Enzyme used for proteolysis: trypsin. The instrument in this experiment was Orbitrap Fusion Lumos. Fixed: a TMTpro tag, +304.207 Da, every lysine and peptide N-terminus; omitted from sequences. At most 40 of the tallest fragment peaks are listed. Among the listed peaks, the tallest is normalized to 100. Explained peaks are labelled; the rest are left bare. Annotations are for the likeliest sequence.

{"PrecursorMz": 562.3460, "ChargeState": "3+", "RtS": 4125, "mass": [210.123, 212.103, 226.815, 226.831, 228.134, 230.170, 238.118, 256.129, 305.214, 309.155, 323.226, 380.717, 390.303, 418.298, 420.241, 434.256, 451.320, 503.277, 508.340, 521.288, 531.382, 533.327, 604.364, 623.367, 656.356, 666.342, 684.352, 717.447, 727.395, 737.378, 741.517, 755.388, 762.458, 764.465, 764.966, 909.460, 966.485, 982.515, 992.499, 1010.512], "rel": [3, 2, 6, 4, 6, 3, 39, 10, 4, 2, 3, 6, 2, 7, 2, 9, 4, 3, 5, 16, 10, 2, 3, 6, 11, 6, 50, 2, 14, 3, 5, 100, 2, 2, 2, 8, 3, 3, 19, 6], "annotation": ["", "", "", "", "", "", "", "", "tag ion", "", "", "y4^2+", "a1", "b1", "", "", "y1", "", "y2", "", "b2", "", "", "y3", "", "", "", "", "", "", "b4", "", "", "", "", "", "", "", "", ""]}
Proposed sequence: LLPLPSHN[Deamidated]GK
Confidence: 90%
Alternatives: -
Chemical formula: C65[13C]14H131N15[15N]4O20; Theoretical neutral mass: 1684.0169 Da; Precursor error: -0.4 ppm; Backbone bonds with an ion: 7 of 9; Stretches of unproven order: P3-L4, P5-S6